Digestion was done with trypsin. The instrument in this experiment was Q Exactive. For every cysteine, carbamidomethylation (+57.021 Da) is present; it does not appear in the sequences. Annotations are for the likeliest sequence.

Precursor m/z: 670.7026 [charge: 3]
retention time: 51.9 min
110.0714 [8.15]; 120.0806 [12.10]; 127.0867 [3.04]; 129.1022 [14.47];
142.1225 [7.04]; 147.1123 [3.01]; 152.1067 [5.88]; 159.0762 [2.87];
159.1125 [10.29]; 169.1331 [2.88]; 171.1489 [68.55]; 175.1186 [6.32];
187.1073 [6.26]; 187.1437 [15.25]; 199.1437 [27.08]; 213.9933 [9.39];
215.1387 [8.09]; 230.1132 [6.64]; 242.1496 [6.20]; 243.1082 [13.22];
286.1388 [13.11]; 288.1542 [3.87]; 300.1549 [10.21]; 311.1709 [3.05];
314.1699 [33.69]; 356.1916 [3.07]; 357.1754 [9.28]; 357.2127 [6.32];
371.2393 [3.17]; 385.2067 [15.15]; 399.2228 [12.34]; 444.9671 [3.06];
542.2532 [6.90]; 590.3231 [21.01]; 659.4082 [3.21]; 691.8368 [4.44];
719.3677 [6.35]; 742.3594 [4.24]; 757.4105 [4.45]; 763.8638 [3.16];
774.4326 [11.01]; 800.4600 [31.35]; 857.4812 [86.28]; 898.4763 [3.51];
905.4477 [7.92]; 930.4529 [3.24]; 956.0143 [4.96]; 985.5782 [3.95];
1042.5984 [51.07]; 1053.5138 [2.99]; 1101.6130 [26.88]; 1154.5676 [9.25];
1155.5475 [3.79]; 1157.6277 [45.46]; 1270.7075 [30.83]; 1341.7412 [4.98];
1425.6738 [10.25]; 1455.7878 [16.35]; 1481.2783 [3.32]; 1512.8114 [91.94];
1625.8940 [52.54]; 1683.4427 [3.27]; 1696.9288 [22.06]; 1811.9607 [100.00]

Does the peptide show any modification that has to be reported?
Yes, the peptide bears acetylation on K18.

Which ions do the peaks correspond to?
175.1186: y1, 590.3231: y5, 800.4600: y7, 857.4812: y8, 985.5782: y9, 1042.5984: y10, 1157.6277: y11, 1270.7075: y12, 1341.7412: y13, 1455.7878: y14, 1512.8114: y15, 1625.8940: y16, 1696.9288: y17, 1811.9607: y18, 956.0143: y19++, 199.1437: b2, 314.1699: b3, 385.2067: b4, 171.1489: a2, 357.2127: a4, 242.1496: internal ALG, 243.1082: internal GNA, 286.1388: internal VDA, 300.1549: internal DAL, 356.1916: internal ALGN, 357.1754: internal DALG, 399.2228: internal VDAL

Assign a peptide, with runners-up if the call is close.
VVDALGNAIDGKGPIGSK[+42.0106]TR
Probability: 99%
Lower-ranked matches: none in contention

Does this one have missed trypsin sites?
The enzyme failed to cut after K12, giving a count of 1.

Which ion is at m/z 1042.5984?
The ion y10 accounts for m/z 1042.5984: the last 10 residues (GKGPIGSKTR), charge 1+.

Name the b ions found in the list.
b2, b3 and b4.